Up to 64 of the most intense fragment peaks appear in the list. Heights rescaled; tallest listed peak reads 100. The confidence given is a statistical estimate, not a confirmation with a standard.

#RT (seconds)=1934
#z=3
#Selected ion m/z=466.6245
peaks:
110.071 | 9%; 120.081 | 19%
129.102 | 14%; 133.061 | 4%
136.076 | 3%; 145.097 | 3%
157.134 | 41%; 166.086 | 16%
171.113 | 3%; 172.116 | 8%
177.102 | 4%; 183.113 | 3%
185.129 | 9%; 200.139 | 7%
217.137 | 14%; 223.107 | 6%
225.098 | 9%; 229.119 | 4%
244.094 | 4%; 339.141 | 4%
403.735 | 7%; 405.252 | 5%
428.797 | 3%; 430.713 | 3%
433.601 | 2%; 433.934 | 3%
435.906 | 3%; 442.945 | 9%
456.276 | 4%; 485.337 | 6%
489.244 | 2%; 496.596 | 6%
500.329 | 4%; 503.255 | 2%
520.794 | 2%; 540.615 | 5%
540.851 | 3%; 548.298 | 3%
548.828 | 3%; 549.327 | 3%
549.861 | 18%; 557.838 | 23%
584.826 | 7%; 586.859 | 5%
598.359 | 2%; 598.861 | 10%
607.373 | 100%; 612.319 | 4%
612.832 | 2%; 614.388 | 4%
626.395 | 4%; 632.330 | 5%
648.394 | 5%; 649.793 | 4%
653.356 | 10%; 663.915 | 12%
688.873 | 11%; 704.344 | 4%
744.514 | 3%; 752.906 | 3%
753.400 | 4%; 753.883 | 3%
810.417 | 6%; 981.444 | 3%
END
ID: ALDEIKKRGIRV, probability 0.90
Mods: none | Formula: C61H112N20O17 | Share of listed intensity explained: 45% | Backbone bonds with an ion: 5 of 11 | Protein match: Glyoxylate reductase/hydroxypyruvate reductase (GRHPR, Q9UBQ7) | Measured neutral mass: 1396.852 Da | Order not shown by the fragments: K6-V12
Identified fragments: a2 at 157.134; internal GI at 171.113; b2 at 185.129; internal LD at 229.119; y10(3+) at 405.252; y7(2+) at 428.797; y11(3+) at 442.945; y8(2+) at 485.337; y9-H2O(2+) at 540.851; y9(2+) at 549.861; y10-NH3(2+) at 598.861; y10(2+) at 607.373; b6-NH3 at 653.356; y11(2+) at 663.915

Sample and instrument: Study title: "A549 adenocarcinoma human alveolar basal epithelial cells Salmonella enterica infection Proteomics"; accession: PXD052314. Species listed for the study: Escherichia coli and Homo sapiens. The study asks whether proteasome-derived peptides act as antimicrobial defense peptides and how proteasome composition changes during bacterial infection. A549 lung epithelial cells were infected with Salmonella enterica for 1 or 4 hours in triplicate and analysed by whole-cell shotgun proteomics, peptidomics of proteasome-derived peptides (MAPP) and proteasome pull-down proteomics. Sample details: strain: A549; material: cells. There was no protease digestion in this experiment. Measured on Orbitrap Exploris 480 (HCD).